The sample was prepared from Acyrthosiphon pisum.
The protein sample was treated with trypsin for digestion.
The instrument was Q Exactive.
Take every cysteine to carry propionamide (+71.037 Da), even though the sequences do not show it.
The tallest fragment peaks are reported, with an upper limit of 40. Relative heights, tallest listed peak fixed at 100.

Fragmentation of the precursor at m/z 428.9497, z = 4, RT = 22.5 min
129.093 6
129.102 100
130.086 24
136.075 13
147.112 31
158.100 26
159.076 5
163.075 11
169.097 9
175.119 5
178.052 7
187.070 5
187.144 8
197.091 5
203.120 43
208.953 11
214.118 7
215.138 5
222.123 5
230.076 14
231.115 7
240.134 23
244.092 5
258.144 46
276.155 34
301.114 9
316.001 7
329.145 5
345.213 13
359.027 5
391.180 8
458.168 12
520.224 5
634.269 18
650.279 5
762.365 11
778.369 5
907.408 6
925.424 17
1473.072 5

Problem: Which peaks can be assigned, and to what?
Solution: 147.112 y1; 276.155 y2; 391.180 y3; 520.224 y4; 634.269 y5; 762.365 y6; 925.424 y7; 231.115 b2; 129.102 y1-H2O; 130.086 y1-NH3; 258.144 y2-H2O; 907.408 y7-H2O; 203.120 a2; 159.076 int. DA-CO; 187.070 int. DA; 214.118 int. VN; 230.076 int. ND; 244.092 int. NE; 301.114 int. NDA; 329.145 int. VND; 136.075 Y immonium

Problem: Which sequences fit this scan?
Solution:
  MVNDAEKYKNEDEK (99%)

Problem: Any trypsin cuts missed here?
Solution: Yes: after K7 and K9 (2 in all).